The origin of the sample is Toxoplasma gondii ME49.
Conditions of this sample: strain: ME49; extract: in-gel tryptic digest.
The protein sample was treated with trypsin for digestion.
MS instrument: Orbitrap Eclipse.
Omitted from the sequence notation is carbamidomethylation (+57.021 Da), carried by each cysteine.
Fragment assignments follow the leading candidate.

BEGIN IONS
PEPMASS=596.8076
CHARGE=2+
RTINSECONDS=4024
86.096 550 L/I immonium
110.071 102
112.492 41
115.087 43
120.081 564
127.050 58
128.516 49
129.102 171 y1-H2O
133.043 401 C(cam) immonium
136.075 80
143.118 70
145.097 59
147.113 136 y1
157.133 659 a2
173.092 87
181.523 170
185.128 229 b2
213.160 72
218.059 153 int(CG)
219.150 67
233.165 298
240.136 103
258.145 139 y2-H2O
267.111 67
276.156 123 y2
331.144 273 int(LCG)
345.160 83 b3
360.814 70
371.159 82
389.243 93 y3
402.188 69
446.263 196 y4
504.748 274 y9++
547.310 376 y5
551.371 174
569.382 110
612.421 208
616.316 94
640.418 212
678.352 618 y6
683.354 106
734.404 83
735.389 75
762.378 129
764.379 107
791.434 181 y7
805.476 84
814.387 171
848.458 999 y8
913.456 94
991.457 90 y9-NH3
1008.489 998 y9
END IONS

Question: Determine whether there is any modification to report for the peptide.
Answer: No.

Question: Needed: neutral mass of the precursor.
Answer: 1191.601 Da; that is (m/z − 1.00728) times 2.

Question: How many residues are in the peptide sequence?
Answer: Its length is 11 residues.

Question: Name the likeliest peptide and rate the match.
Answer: ALCGLMTGLEK
Confidence: almost certain, 99%
Next best: n/a